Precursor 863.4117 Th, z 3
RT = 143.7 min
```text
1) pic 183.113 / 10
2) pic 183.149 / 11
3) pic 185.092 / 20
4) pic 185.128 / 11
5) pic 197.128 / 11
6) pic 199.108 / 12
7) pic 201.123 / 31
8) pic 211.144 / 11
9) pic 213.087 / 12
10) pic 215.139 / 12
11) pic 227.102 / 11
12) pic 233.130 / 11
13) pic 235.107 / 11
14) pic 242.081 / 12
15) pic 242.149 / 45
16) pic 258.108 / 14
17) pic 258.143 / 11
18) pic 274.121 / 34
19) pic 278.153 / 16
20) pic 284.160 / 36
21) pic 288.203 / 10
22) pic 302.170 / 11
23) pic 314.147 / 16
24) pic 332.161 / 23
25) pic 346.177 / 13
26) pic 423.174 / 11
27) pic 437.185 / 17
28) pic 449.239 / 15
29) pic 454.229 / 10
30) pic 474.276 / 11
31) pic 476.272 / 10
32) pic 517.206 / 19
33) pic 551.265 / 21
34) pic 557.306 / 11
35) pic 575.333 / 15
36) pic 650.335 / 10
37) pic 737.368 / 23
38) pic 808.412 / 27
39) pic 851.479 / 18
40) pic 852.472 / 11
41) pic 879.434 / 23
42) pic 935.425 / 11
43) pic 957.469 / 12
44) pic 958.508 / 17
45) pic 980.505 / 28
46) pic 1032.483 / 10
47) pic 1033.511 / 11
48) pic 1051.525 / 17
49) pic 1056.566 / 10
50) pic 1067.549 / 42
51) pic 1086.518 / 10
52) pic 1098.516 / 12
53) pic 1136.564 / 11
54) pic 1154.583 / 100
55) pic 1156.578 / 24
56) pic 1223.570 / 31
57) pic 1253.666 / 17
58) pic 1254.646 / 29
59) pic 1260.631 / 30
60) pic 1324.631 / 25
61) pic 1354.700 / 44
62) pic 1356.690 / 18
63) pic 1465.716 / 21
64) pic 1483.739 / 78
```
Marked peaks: 278.15 is y2 +MK, 957.47 is y8, 1086.52 is y9 +E, 1223.57 is y10 +H, 737.37 is y6-H2O
Peptide: FQPSFLGMEASGIHETTYNSIMK [toss-up]
Observed mass: 2587.213 Da

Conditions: Sample organism: Schistosoma mansoni. Recorded for this sample: material: male head; time: adult, 45 days after mouse infection; sex: male. Protease used: trypsin.